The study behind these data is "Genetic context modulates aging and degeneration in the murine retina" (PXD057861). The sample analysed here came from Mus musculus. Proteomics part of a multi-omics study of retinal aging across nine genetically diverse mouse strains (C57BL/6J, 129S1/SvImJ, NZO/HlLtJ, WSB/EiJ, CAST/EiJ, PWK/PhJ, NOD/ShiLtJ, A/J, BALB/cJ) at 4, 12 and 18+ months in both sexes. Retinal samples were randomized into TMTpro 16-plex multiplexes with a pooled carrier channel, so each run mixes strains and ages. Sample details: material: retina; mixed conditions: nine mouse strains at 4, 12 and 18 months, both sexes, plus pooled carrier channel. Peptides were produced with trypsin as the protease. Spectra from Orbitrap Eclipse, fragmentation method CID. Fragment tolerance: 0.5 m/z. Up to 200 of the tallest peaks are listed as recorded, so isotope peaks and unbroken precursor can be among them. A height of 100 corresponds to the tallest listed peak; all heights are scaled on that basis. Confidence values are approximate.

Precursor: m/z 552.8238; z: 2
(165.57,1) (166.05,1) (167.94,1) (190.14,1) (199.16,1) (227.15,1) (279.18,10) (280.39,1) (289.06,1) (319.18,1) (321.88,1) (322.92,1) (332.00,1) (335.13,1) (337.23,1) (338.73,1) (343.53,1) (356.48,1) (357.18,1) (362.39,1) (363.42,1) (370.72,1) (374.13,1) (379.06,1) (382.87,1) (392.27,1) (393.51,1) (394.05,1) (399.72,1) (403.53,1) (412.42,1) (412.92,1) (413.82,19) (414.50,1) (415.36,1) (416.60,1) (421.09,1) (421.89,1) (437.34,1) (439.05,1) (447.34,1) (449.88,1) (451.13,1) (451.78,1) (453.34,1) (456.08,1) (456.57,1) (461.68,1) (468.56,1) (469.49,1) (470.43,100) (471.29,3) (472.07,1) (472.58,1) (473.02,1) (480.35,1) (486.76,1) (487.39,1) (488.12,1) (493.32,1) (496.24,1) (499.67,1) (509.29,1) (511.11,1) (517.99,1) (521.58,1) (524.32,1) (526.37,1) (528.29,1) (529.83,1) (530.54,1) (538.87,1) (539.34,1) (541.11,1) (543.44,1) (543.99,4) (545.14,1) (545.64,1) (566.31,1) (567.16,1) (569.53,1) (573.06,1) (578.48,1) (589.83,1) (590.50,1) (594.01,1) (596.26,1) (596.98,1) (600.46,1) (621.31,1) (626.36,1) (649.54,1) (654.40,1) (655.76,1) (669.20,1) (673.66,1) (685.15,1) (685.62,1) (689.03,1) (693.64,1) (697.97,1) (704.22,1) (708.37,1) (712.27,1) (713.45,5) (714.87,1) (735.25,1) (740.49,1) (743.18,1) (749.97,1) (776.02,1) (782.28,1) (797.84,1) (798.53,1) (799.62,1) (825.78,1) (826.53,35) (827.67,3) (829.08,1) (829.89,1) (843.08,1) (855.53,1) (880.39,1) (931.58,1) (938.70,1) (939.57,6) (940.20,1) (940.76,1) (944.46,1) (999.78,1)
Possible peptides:
1. (tmtpro)-GFGFILF, probability 0.99
Mods: a TMTpro tag on the N-terminus
Monoisotopic mass: 1103.6340 Da
Precursor mass error: -0.9 ppm
Bonds covered: 3 of 6
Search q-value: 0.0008
Protein match: Heterogeneous nuclear ribonucleoprotein A/B (Hnrnpab, Q99020)
Organism: Mus musculus
Peaks accounted for:
279.18	y2
713.45	b4
826.53	b5
939.57	b6
543.99	p-H2O(2+)
827.67	b5 M+1